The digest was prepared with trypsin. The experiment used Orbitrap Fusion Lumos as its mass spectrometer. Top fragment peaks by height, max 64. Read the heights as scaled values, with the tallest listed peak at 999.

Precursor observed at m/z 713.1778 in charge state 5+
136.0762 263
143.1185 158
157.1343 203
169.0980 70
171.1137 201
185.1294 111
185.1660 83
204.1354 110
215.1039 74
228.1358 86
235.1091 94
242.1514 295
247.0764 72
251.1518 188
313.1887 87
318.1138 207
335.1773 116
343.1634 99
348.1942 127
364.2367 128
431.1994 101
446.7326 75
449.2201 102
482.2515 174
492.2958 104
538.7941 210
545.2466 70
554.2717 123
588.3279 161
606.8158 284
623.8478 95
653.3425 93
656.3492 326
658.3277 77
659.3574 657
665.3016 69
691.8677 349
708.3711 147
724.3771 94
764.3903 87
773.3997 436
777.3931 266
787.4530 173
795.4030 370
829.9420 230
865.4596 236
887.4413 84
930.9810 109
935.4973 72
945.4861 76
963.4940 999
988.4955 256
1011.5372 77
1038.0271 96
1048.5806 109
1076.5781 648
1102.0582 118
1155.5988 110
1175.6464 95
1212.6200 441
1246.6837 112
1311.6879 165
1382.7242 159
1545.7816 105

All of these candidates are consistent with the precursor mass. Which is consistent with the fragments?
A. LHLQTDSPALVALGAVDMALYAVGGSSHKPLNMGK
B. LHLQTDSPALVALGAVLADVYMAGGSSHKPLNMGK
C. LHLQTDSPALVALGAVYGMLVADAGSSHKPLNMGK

Option: A; peptide: LHLQTDSPALVALGAVDMALYAVGGSSHKPLNMGK.

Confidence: high, 99%
Fragment assignments: y2 +GK 204.14; y3 +M 335.18; y4 +N 449.22; y6 +PL 659.36; y7 +K 787.45; y9 +SH 1011.54; y11 +GS 1155.60; y12 +G 1212.62; y12++ 606.82; y13 +V 1311.69; y13++ 656.35; y14 +A 1382.72; y14++ 691.87; y15 +Y 1545.78; y15++ 773.40; y16++ +L 829.94; y17++ +A 865.46; y18++ +M 930.98; y19++ +D 988.50; y20++ +V 1038.03; y22++ +GA 1102.06; b2 +LH 251.15; b3 +L 364.24; b4 +Q 492.30; b6 +TD 708.37; b7 +S 795.40; b8++ +P 446.73; b9 +A 963.49; b9++ 482.25; b10 +L 1076.58; b10++ 538.79; b11 +V 1175.65; b11++ 588.33; b12 +A 1246.68; b12++ 623.85; y15-H2O++ 764.39; b7-H2O 777.39; b9-H2O 945.49; a9 935.50; a10 1048.58; internal VA-CO 143.12; internal AL-CO 157.13; internal PA 169.10; internal VA 171.11; internal AL 185.13; internal VD 215.10; internal LN 228.14; internal YA 235.11; internal LQ 242.15; internal DM 247.08; internal ALGA 313.19; internal DMA 318.11; internal GAVD 343.16; internal ALY 348.19; internal DMAL 431.20; imm(Y) 136.08